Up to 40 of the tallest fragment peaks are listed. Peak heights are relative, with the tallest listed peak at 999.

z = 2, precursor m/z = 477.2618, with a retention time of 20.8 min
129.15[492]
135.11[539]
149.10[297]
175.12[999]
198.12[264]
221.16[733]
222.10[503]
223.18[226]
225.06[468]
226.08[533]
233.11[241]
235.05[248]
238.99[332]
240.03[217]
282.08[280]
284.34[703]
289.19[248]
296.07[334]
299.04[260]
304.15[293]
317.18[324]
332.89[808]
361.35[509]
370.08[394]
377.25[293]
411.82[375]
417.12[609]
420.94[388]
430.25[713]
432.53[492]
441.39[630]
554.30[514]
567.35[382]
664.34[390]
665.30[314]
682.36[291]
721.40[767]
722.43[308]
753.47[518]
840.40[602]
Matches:
1. LSAQHIER 0.99
Monoisotopic mass: 952.5090 Da
Precursor mass error: +0.0 ppm
Intensity explained: 25%
Backbone bonds with an ion: 7 of 7
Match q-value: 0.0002
Protein: Ferredoxin-dependent glutamate synthase (MSMEG_5594, A0R3U1)
Precursor neutral mass: 952.509 Da
Order not fixed by the main ion series: none
Fragment ions: y1 = 175.12, y2 = 304.15, y3 = 417.12, y4 = 554.30, y5 = 682.36, y6 = 753.47, y6^2 = 377.25, y7 = 840.40, y7^2 = 420.94

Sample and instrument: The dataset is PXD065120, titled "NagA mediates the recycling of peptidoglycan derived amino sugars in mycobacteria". Biological source: Mycolicibacterium smegmatis. Recorded for this sample: material: whole cells; medium: Middlebrook 7H9; time: mid-exponential phase (OD600 0.8); genotype: nagA deletion mutant. Digestion: trypsin. Analysis was carried out on Orbitrap Fusion. Expect fragment mass errors of up to 0.5 m/z.